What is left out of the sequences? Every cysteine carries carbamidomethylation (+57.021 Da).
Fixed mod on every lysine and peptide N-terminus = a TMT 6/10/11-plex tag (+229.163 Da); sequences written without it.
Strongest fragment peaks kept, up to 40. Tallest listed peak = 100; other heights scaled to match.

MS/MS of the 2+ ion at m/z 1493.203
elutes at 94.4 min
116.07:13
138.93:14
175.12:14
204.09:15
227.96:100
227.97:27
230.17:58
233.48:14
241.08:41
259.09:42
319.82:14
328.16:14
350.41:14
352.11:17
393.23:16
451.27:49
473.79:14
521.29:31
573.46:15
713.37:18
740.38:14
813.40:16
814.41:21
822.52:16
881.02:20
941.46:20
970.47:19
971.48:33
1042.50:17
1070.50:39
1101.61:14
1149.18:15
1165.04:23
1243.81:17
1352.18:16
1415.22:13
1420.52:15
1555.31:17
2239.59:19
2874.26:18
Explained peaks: intact tag 230.17, y3 451.27, b6 1070.50, b2 521.29, b5 941.46, y7 970.47, y5 713.37, a6 1042.50, b1 393.23, b4 813.40, y1 175.12
Likeliest peptide: YQYEQEVAANPTNYDAWFDYLR
Reliability: highly likely
Modified residues: only the fixed ones; Formula: C135[13C]4H190N31[15N]O42; Explained intensity: 32%; Precursor neutral mass: 2984.391 Da; Order not shown by the fragments: Y3-E4, V7-D15, A16-W17, F18-D19, Y20-L21

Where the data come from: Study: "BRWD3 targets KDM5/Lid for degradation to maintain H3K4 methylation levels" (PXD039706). The sample was prepared from Drosophila melanogaster. The sample: material: embryos; time: 18-24 h after egg laying; extract: anti-HA immunoprecipitation; mixed conditions: BRWD3-HA IP and Oregon-R control IP, 3 replicates each. The enzyme used for digestion was trypsin. MS/MS on Orbitrap Fusion, fragmentation by HCD.